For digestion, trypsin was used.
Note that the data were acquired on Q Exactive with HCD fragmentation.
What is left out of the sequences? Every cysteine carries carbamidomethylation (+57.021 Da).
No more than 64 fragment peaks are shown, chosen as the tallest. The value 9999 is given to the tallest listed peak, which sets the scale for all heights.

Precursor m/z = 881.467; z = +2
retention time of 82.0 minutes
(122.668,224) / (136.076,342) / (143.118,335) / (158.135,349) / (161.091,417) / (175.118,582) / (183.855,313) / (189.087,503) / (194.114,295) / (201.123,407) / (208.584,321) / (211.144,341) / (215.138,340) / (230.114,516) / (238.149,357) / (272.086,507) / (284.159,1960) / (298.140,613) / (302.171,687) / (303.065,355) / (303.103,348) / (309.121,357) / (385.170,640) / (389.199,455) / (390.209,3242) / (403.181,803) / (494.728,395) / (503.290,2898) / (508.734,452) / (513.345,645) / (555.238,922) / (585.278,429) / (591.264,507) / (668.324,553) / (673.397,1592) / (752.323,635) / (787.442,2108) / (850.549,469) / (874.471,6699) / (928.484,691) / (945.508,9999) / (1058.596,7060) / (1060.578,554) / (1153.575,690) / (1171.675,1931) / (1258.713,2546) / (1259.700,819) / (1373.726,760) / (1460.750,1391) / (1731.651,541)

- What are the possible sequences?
  TSLSDSLLASNGIISQR - confident

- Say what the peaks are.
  {"y1": 175.12, "y3": 390.21, "y4": 503.29, "y6": 673.40, "y7": 787.44, "y8": 874.47, "y9": 945.51, "y10": 1058.60, "y11": 1171.68, "y12": 1258.71, "y13": 1373.73, "y14": 1460.75, "b2": 189.09, "b3": 302.17, "b4": 389.20, "b6": 591.26, "y9-NH3": 928.48, "b3-H2O": 284.16, "a2": 161.09, "int SL": 201.12, "int SLSD": 403.18}

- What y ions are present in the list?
  y1, y3, y4, y6, y7, y8, y9, y10, y11, y12, y13 and y14.

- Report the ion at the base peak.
  The signal at m/z 945.508 corresponds to y9, namely the last 9 residues (ASNGIISQR), charge 1+.

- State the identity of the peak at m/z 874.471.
  The identity of the m/z 874.471 peak is y8: the last 8 residues (SNGIISQR), charge 1+.

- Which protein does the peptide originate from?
  Ribosome assembly protein 1 (RIA1, P53893), residues 33 to 49.